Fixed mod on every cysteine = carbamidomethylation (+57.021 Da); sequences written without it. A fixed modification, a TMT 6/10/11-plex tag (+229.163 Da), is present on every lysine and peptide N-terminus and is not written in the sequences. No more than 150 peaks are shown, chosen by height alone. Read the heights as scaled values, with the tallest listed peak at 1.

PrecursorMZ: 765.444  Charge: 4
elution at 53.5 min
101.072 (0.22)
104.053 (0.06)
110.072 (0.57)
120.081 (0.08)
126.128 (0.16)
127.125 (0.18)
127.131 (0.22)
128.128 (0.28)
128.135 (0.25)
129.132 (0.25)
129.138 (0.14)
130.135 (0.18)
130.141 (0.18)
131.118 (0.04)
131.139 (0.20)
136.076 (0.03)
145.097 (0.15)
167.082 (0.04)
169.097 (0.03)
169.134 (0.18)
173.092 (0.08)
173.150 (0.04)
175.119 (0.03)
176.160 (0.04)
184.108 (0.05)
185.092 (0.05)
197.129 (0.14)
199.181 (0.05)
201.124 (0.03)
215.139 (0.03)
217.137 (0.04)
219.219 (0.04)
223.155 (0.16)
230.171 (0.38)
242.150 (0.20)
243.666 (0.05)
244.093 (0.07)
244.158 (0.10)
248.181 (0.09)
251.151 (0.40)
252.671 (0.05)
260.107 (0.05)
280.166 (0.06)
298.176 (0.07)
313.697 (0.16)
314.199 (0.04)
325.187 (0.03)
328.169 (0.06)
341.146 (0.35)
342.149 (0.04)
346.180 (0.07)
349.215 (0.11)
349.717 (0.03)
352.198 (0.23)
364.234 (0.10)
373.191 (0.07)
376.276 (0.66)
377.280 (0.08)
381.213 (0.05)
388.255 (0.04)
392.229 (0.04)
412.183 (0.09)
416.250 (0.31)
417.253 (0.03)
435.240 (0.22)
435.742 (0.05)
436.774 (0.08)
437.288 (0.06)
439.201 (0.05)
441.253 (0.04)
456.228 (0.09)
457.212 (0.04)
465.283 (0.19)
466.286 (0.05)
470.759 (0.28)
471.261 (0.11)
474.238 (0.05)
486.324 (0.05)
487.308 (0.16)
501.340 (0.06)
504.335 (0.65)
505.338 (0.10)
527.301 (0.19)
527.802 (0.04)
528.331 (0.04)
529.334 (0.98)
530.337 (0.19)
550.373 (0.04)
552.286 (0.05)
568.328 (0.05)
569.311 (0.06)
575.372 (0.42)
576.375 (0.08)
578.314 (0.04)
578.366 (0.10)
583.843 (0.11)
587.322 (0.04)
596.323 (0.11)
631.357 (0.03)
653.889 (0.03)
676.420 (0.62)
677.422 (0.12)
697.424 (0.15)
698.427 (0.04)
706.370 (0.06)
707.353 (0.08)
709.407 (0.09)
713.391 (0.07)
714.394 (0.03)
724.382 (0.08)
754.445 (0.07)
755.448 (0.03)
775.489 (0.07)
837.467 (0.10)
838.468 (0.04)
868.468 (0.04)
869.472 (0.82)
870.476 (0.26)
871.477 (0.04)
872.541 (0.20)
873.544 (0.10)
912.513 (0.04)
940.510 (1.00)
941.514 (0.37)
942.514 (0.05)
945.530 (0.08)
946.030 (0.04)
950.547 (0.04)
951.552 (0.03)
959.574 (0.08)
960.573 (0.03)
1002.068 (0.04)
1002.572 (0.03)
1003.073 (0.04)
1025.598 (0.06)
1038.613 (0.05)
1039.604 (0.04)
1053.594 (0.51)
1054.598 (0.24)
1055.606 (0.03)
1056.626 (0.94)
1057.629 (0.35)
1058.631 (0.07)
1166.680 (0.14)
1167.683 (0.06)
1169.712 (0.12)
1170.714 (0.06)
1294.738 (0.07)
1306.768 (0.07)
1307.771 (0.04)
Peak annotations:
376.276: y1 +K
504.335: y2 +Q
252.671: y2++
575.372: y3 +A
676.420: y4 +T
775.489: y5 +V
872.541: y6 +P
436.774: y6++
959.574: y7 +S
1056.626: y8 +P
1169.712: y9 +L
1306.768: y10 +H
653.889: y10++
416.250: b1 +W
529.334: b2 +L
697.424: b4 +PA
754.445: b5 +G
869.472: b6 +D
940.510: b7 +A
1053.594: b8 +L
1166.680: b9 +L
1294.738: b10 +Q
945.530: b15++
1002.068: b16++ +L
486.324: y2-H2O
487.308: y2-NH3
244.158: y2-NH3++
1038.613: y8-H2O
501.340: a2
912.513: a7
1025.598: a8
145.097: int TA-CO
167.082: int PS-H2O
169.097: int PA
169.134: int PV-CO
173.092: int TA
185.092: int PS
197.129: int PV
201.124: int VT
215.139: int IT
223.155: int IH-CO
242.150: int LQ
244.093: int AGD
251.151: int IH
260.107: int QM
280.166: int LPS-H2O
298.176: int LPS
328.169: int MIT-H2O
341.146: int PAGD
346.180: int MIT
352.198: int TIH
364.234: int IHL
373.191: int LQM
381.213: int PSPV
412.183: int PAGDA
465.283: int ITIH
474.238: int QMIT
101.072: immonium Q
104.053: immonium M
110.072: immonium H
230.171: intact tag
126.128: tag reporter
127.125: tag reporter
127.131: tag reporter
128.128: tag reporter
128.135: tag reporter
129.132: tag reporter
129.138: tag reporter
130.135: tag reporter
130.141: tag reporter
131.139: tag reporter
342.149: int PAGD isotope
377.280: y1 isotope
417.253: b1 isotope
466.286: int ITIH isotope
505.338: y2 isotope
530.337: b2 isotope
576.375: y3 isotope
677.422: y4 isotope
698.427: b4 isotope
755.448: b5 isotope
870.476: b6 isotope
871.477: b6 2nd isotope
873.544: y6 isotope
941.514: b7 isotope
942.514: b7 2nd isotope
946.030: b15++ isotope
960.573: y7 isotope
1002.572: b16++ isotope
1003.073: b16++ 2nd isotope
1054.598: b8 isotope
1055.606: b8 2nd isotope
1057.629: y8 isotope
1058.631: y8 2nd isotope
1167.683: b9 isotope
1170.714: y9 isotope
1307.771: y10 isotope
Interpretation: WLPAGDALLQMITIHLPSPVTAQK
How sure: 99%
Elemental formula: C136[13C]8H234N32[15N]2O36S | Protein match: Elongation factor 2 (EEF2, P13639) | Position in protein: 343-366

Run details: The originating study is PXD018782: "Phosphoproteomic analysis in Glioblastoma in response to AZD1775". Biological source: Homo sapiens. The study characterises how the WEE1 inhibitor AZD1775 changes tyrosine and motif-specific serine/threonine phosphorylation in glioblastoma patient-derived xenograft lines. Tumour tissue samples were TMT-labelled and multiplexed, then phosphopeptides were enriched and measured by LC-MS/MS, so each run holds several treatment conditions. The proteins were cleaved with trypsin. These are HCD spectra.